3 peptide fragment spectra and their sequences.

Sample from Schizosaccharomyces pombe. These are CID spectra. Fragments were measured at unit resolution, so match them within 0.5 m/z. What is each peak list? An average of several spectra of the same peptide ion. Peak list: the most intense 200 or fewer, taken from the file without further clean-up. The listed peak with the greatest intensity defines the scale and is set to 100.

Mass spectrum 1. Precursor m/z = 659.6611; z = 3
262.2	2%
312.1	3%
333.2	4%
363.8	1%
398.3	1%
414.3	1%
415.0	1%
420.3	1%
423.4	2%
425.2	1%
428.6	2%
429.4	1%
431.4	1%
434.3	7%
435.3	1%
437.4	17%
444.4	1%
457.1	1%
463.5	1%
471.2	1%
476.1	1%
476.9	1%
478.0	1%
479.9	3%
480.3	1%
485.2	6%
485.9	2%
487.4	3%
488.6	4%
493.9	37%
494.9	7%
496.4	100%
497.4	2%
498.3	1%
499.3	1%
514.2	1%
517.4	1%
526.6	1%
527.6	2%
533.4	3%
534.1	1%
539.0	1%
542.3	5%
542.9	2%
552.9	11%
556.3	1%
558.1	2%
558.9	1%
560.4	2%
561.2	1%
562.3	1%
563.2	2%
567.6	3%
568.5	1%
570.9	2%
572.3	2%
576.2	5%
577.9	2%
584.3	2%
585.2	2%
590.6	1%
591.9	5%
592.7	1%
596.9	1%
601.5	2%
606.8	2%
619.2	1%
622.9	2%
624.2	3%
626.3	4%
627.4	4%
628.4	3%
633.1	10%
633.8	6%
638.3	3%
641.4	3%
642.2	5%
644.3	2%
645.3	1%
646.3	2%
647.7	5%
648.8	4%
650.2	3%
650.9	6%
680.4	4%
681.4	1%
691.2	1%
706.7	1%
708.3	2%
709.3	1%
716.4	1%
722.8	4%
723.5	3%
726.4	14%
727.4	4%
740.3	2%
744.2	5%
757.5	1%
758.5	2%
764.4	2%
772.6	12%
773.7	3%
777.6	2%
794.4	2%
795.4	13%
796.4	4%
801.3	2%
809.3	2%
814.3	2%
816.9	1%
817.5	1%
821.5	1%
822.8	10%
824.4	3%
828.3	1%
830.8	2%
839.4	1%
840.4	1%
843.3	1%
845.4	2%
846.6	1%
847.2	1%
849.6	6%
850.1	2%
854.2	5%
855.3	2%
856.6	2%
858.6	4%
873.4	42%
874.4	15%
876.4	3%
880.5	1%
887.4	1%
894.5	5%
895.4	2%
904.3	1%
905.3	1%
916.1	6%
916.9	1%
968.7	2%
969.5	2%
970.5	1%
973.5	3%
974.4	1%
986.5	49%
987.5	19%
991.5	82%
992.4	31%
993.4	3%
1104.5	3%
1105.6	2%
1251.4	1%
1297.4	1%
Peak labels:
434.3  y4
991.5  y8
496.4  y8^2
552.9  y9^2
873.4  b7
437.4  b7^2
986.5  b8
493.9  b8^2
772.6  b12^2
916.1  b15^2
626.3  b5-NH3
435.3  y4 M+1
874.4  b7 M+1
987.5  b8 M+1
992.4  y8 M+1
Proposed sequence: NHPFFDDIDWKKLCAK
Assignment confidence: 0.98
PTMs: none
Explained intensity: 57%

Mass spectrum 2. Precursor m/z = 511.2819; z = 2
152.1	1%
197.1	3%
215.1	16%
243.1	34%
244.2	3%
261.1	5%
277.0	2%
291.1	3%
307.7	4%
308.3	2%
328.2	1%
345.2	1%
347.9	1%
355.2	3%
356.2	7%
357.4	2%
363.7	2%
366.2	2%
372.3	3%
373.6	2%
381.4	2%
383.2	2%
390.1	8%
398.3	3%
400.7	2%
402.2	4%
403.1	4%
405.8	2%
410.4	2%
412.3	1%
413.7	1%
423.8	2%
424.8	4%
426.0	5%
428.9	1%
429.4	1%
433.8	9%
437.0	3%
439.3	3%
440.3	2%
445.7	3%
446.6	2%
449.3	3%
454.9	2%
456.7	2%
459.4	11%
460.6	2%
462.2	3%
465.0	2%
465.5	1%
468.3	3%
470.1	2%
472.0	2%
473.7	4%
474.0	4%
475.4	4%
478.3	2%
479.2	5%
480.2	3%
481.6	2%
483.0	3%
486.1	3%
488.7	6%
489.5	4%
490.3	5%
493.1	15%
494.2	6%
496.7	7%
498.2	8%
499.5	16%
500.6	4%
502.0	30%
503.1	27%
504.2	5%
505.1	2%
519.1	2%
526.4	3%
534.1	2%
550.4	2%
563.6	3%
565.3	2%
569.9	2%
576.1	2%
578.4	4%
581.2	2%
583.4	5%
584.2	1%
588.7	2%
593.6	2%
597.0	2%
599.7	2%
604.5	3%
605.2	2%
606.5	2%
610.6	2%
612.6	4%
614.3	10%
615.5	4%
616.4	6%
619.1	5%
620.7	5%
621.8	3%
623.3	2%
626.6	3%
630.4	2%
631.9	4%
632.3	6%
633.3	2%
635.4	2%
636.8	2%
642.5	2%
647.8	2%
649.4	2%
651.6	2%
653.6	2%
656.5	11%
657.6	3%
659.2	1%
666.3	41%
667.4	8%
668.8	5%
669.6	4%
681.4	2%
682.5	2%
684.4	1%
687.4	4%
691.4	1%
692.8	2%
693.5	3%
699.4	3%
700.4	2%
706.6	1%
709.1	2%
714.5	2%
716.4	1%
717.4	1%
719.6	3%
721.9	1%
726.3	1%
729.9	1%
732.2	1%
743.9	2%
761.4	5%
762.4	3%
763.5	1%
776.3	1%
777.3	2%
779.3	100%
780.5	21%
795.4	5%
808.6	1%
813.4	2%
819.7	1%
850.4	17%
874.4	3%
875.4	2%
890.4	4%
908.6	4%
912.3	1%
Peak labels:
261.1  y2
390.1  y3
666.3  y5
779.3  y6
243.1  b2
356.2  b3
632.3  b5
890.4  y7-H2O
614.3  b5-H2O
215.1  a2
502.0  precursor-H2O^2
357.4  b3 M+1
633.3  b5 M+1
667.4  y5 M+1
Proposed sequence: LEIYLENK
Assignment confidence: 0.99
PTMs: none
Explained intensity: 36%

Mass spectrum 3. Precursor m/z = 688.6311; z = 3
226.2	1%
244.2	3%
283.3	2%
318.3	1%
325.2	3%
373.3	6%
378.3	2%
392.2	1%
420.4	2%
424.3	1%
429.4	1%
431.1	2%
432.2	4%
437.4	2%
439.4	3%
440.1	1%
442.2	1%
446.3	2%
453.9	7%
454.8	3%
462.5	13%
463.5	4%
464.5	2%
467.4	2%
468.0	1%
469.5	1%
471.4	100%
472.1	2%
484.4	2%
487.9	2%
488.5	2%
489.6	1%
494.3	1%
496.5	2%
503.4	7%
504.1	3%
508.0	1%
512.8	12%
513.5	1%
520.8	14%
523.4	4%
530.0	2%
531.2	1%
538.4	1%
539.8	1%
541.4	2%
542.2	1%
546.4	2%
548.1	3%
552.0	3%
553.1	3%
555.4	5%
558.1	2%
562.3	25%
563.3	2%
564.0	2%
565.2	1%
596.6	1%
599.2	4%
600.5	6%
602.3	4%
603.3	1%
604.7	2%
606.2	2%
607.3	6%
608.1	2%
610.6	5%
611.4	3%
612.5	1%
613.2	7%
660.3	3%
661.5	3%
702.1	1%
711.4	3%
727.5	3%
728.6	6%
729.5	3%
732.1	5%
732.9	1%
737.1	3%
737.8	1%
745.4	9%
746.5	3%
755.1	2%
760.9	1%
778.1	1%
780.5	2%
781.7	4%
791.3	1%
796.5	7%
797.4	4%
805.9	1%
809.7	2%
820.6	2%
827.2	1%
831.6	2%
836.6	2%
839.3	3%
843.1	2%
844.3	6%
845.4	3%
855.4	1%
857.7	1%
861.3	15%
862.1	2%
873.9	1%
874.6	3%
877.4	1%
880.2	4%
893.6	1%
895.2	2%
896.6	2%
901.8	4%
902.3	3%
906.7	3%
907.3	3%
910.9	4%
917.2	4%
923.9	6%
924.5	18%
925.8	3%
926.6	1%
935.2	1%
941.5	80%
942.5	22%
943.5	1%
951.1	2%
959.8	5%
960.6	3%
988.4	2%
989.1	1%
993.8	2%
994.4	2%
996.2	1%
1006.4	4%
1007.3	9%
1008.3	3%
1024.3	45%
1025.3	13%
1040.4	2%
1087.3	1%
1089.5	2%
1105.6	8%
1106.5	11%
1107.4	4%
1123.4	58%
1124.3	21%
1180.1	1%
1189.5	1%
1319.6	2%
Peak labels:
446.3  y4
503.4  y5
745.4  y7
941.5  y9
471.4  y9^2
520.8  y10^2
910.9  y16^2
861.3  b7
1024.3  b8
1123.4  b9
562.3  b9^2
1319.6  b11
660.3  b11^2
924.5  y9-NH3
1007.3  b8-NH3
746.5  y7 M+1
942.5  y9 M+1
1008.3  b8-NH3 M+1
1025.3  b8 M+1
1124.3  b9 M+1
Proposed sequence: NEDEDEEYVPVQNGQGNK
Assignment confidence: 0.99
PTMs: none
Explained intensity: 56%